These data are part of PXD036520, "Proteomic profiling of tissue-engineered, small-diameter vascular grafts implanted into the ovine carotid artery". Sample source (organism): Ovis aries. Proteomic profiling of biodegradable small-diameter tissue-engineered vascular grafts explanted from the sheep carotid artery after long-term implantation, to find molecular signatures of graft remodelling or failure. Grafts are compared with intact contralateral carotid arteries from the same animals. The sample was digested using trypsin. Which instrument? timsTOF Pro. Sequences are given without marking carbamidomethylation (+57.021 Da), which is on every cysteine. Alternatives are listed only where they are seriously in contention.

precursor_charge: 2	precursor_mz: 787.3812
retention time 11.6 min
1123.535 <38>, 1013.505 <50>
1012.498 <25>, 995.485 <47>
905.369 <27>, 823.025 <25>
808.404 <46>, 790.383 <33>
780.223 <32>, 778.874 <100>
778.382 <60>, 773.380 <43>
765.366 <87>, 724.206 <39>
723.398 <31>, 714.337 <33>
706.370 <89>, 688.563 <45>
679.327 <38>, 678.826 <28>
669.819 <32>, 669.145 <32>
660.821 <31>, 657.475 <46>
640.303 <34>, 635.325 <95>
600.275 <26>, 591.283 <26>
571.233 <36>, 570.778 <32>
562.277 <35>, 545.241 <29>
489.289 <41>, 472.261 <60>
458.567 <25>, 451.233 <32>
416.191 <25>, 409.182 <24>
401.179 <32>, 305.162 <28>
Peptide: FASQQGMTAYGTRR
Match confidence: probable
Modifications: none | Monoisotopic mass: 1572.7467 Da | Bonds covered: 4 of 13 | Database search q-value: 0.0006 | Precursor neutral mass: 1572.748 Da | Stretches of unproven order: F1-Q4, G6-T8, A9-Y10, G11-R14
Peaks accounted for: 489.289: y4, 723.398: y6, 1012.498: y9, 570.778: y10++, 472.261: y4-NH3, 635.325: y5-NH3, 706.370: y6-NH3, 995.485: y9-NH3, 1123.535: y10-NH3, 562.277: y10-NH3++, 669.819: y12-NH3++, 416.191: b4-H2O, 545.241: b5-NH3, 905.369: b9-NH3, 778.382: parent-H2O++, 778.874: parent-NH3++, 401.179: SQQG internal